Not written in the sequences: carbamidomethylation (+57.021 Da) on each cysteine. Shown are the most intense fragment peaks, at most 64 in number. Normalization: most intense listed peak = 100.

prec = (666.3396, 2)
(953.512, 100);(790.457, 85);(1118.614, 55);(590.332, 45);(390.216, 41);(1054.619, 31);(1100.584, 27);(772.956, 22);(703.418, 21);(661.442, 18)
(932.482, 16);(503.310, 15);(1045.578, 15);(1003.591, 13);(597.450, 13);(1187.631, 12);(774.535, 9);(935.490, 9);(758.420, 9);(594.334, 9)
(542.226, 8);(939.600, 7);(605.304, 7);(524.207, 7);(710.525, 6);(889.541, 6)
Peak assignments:
  390.216 y3
  542.226 b5
  590.332 y5
  703.418 y6
  790.457 y7
  953.512 y8
  1100.584 y9
  1187.631 y10
Peptide call: SGSFYSLSLWGK [99%]
PTMs: none; Chemical formula: C63H90N14O18; Error: +6.7 ppm; Intensity explained: 56%; Bonds covered: 7 of 11; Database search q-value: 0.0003; Protein match: NAD(P)H-quinone oxidoreductase subunit 5, chloroplastic (ndhF, P56752); Residues whose order the peaks leave open: S1-G2, S8-L9, W10-K12

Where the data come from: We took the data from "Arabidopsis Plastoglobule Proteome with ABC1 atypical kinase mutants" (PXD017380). The sample derives from Arabidopsis thaliana. Proteolytic enzyme: trypsin. Mass spectrometer: Q Exactive.